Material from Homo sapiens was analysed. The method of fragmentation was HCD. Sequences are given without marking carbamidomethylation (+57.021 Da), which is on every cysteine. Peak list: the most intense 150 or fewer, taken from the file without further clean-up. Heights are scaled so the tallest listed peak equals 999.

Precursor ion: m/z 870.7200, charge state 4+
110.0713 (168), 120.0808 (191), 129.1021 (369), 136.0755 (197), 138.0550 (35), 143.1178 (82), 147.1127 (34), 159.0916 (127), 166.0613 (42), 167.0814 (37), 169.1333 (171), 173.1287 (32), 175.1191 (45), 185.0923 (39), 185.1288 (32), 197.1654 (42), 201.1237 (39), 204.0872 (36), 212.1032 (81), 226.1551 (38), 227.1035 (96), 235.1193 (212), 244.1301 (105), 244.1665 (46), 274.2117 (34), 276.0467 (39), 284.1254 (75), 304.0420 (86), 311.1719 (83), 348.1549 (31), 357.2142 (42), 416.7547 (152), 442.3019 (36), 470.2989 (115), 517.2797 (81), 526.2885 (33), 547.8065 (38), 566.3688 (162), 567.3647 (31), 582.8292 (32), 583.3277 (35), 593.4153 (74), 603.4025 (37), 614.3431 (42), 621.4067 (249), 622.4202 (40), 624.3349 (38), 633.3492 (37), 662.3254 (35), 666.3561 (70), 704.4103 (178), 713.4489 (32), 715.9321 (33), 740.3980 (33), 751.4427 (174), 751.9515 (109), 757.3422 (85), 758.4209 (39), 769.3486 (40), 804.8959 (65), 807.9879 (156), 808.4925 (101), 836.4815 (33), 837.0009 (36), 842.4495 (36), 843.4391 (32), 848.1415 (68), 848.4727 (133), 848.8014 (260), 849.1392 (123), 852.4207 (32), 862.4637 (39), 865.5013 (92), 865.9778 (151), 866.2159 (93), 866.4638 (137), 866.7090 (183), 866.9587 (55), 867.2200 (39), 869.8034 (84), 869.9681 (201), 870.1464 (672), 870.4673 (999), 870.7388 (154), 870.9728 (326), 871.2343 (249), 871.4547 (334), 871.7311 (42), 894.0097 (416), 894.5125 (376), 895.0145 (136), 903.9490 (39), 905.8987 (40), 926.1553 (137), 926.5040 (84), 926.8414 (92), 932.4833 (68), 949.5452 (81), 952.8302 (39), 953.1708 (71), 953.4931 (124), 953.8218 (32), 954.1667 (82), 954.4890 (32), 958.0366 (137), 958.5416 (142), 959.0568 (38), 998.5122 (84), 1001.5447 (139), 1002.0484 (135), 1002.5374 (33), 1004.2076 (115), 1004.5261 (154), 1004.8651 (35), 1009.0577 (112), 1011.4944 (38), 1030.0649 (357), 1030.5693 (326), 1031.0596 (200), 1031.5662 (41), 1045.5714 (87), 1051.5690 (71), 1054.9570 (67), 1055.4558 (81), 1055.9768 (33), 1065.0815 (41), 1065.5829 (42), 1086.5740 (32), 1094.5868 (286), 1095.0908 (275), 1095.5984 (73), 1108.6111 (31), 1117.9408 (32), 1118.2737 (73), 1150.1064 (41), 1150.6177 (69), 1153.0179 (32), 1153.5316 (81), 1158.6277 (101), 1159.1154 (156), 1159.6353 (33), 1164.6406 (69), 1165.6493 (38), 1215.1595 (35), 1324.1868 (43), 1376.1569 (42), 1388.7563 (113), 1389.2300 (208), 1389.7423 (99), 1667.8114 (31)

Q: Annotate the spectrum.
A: 110.07 -> imm(H) | 120.08 -> imm(F) | 136.08 -> imm(Y) | 167.08 -> internal PS-18 | 173.13 -> internal LS-28 | 175.12 -> y1 | 185.09 -> internal PS | 185.13 -> internal IA | 201.12 -> internal LS | 227.10 -> b2-17 | 235.12 -> internal PH | 244.13 -> b2 | 348.15 -> internal PSY | 357.21 -> b3 | 442.30 -> a4 | 470.30 -> b4 | 517.28 -> b9-18(2+) | 526.29 -> b9(2+) | 582.83 -> b10(2+) | 583.33 -> b10(2+) isotope | 704.41 -> b6 | 715.93 -> y12(2+) | 751.44 -> y13(2+) | 807.99 -> y14(2+) | 808.49 -> y14(2+) isotope | 865.50 -> y15(2+) | 866.22 -> parent-18(4+) | 866.46 -> parent-17(4+) | 866.71 -> parent-17(4+) isotope | 866.96 -> parent-17(4+) 2nd isotope | 894.01 -> y16(2+) | 894.51 -> y16(2+) isotope | 895.01 -> y16(2+) 2nd isotope | 926.16 -> y25(3+) | 949.55 -> y17-17(2+) | 958.04 -> y17(2+) | 958.54 -> y17(2+) isotope | 1001.54 -> y18(2+) | 1002.05 -> y18(2+) isotope | 1004.21 -> y27(3+) | 1030.06 -> y19(2+) | 1030.57 -> y19(2+) isotope | 1051.57 -> b9 | 1094.59 -> y20(2+) | 1095.09 -> y20(2+) isotope | 1095.60 -> y20(2+) 2nd isotope | 1117.94 -> y30(3+) | 1118.27 -> y30(3+) isotope | 1150.11 -> y21-17(2+) | 1150.62 -> y21-17(2+) isotope | 1158.63 -> y21(2+) | 1164.64 -> b10 | 1165.65 -> b10 isotope | 1215.16 -> y22(2+) | 1388.76 -> y25(2+)

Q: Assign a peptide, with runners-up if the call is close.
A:
  KDIIPHPSYLQEGSQGDIALLQLSRPITFSR [0.99]

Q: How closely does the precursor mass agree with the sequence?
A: The calculated m/z comes out at 870.7216, for an error of -1.8 ppm.